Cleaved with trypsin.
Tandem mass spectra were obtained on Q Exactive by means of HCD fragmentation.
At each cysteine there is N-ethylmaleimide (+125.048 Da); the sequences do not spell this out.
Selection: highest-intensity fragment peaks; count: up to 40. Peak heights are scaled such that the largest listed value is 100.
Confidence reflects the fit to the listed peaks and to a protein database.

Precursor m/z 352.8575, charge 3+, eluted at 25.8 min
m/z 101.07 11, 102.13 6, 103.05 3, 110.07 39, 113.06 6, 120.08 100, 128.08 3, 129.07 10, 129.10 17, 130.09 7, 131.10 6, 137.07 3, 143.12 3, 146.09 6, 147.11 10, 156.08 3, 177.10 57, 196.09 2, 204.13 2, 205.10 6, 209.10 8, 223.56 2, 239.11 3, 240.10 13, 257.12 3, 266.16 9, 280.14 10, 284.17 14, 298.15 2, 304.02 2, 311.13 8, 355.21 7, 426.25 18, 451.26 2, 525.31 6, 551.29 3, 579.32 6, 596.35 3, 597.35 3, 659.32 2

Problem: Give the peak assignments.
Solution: y_1 +K at 147.11 | y_2 +H at 284.17 | y_3 +A at 355.21 | y_4 +A at 426.25 | y_5 +V at 525.31 | y_6 +A at 596.35 | b_2 +GF at 205.10 | y_1-H2O at 129.10 | y_1-NH3 at 130.09 | y_2-H2O at 266.16 | y_6-NH3 at 579.32 | a_2 at 177.10 | int(AH) at 209.10 | int(QQ) at 257.12 | int(AAH) at 280.14 | immonium Q at 101.07 | immonium H at 110.07 | immonium F at 120.08

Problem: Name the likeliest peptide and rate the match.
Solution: GFQQAVAAHK
Assignment confidence: 99%
Alternatives: none

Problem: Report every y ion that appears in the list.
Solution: y1, y2, y3, y4, y5 and y6.

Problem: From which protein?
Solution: Ribose import binding protein RbsB (rbsB, P02925), residues 169 to 178.